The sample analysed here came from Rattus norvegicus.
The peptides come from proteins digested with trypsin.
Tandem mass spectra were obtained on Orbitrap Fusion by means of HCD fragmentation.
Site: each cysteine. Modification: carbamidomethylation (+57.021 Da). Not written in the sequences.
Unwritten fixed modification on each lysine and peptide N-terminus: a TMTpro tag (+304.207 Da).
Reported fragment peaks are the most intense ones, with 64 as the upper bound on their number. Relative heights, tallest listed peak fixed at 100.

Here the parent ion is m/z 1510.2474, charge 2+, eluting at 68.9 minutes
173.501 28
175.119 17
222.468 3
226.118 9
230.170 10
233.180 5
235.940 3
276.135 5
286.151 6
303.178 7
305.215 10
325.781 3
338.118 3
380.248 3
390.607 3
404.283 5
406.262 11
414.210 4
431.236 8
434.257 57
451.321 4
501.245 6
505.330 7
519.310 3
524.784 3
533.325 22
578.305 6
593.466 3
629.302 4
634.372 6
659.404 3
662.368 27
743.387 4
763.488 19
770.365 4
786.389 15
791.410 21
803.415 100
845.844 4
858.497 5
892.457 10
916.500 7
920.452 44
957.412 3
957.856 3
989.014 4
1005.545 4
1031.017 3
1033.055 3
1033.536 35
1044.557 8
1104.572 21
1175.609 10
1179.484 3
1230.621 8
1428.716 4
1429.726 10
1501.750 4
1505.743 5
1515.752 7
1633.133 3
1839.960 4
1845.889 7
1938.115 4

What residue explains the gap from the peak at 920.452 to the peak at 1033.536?
Spacing 113.084 -> leucine or isoleucine (L/I), residue mass 113.084.

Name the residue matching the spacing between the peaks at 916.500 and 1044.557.
Gap: 128.057 | Match: glutamine (Q) | Residue mass: 128.059

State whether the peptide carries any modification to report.
No, none to report.

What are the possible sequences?
EVEEELAASGGQSPTGEQIPQFQQR
Match confidence: confident

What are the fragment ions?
[(175.12, "y1"), (226.12, "int PQ"), (276.14, "int QF"), (286.15, "y2-NH3"), (303.18, "y2"), (305.22, "tag ion"), (406.26, "a1"), (414.21, "y3-NH3"), (431.24, "y3"), (434.26, "b1"), (501.25, "int PQFQ"), (505.33, "a2"), (533.33, "b2"), (578.31, "y4"), (629.30, "int PQFQQ"), (634.37, "a3"), (662.37, "b3"), (786.39, "y6-NH3"), (791.41, "b4"), (803.42, "y6"), (892.46, "a5"), (916.50, "y7"), (920.45, "b5"), (1005.55, "a6"), (1033.54, "b6"), (1044.56, "y8"), (1104.57, "b7"), (1175.61, "b8"), (1230.62, "y10"), (1428.72, "y12"), (1515.75, "y13")]

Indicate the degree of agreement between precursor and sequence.
Against the calculated m/z of 1510.2500, the error is -1.7 ppm.